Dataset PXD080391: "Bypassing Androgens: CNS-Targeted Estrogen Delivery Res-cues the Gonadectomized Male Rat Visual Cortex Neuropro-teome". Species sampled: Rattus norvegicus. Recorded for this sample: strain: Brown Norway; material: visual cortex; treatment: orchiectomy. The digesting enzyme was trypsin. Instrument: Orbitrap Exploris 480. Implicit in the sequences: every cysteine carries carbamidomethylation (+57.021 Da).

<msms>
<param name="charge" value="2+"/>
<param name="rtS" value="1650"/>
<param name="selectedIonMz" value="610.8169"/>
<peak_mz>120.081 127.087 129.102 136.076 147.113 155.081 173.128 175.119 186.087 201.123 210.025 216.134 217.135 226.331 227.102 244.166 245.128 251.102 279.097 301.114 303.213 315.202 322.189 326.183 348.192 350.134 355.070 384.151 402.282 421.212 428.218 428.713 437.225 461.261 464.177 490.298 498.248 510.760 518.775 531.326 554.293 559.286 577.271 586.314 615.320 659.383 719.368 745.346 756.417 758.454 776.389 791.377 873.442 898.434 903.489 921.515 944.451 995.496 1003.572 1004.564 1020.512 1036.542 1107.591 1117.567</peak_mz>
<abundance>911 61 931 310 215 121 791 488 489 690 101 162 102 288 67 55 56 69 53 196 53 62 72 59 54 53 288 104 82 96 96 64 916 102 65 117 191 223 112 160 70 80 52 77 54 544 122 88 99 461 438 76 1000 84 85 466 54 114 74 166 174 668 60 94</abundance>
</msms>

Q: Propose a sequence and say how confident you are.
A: SIFPGGGDKTNK
Certainty: 99%

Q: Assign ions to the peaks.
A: imm(F) 120.081; internal PG-CO 127.087; y1-H2O 129.102; y1 147.113; internal PG 155.081; a2 173.128; b2 201.123; internal FP-CO 217.135; internal FP 245.128; b3 348.192; internal PGGGD 384.151; b9-H2O++ 421.212; y9-H2O++ 428.218; y9-NH3++ 428.713; y9++ 437.225; y4 490.298; y10++ 510.760; b6 559.286; y7 719.368; y8 776.389; y9 873.442; y10 1020.512

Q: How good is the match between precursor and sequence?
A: The theoretical value, m/z 610.8171, yields a relative error of -0.4 ppm.